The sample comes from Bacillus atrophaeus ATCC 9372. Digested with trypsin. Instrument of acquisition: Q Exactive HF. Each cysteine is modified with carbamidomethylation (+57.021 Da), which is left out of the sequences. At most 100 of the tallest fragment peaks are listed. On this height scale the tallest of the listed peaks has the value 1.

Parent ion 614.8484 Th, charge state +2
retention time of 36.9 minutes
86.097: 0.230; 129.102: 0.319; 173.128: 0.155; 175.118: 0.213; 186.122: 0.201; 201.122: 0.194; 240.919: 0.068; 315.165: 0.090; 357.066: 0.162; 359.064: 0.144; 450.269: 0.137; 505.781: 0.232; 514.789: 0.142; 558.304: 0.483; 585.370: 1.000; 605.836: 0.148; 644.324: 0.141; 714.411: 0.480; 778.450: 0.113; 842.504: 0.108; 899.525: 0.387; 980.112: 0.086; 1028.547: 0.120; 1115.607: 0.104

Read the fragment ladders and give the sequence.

The precursor is at m/z 614.8484, its charge is 2+, and its neutral mass is 1227.682 Da.

From the C-terminus, the y series, with water plus one proton (19.018) as its origin:
y1 175.118: +156.100 = R
y ion 585.370: +410.252 = a gap, not read here
y ion 714.411: +129.041 = E
y ion 842.504: +128.093 = K
y ion 899.525: +57.021 = G
y ion 1115.607: +216.082 = a gap that could be D + T, or E + S
From the last y ion up to MH+: 113.08 = L/I

The b ions, taken from the N-terminus, build up from a proton (1.007):
b2 201.122: +200.115 = a gap that could be L/I + S, or T + V
b ion 644.324: +443.202 = a gap, not read here

From b 201.122, y 1115.607 and the neutral mass: 87.03 = S
From b 201.122, y 899.525 and the neutral mass: 129.05 = E

Putting the steps together: LSEGKE[410.252]R. This is not a full sequence. Any L could be I.

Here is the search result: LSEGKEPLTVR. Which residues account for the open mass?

PLTV accounts for the 410.252 gap (calc. 410.253).
The peptide's calculated mass is 1227.682 Da.

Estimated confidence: very high
Identified fragments: immonium L/I (86.097), a(2) (173.128), y(1) (175.118), int. GK (186.122), b(2) (201.122), int. EGK (315.165), y(8)++ (450.269), y(9)-H2O++ (505.781), y(9)++ (514.789), y(10)++ (558.304), y(5) (585.370), p-H2O++ (605.836), b(6) (644.324), y(6) (714.411), y(7) (842.504), y(8) (899.525), y(10) (1115.607)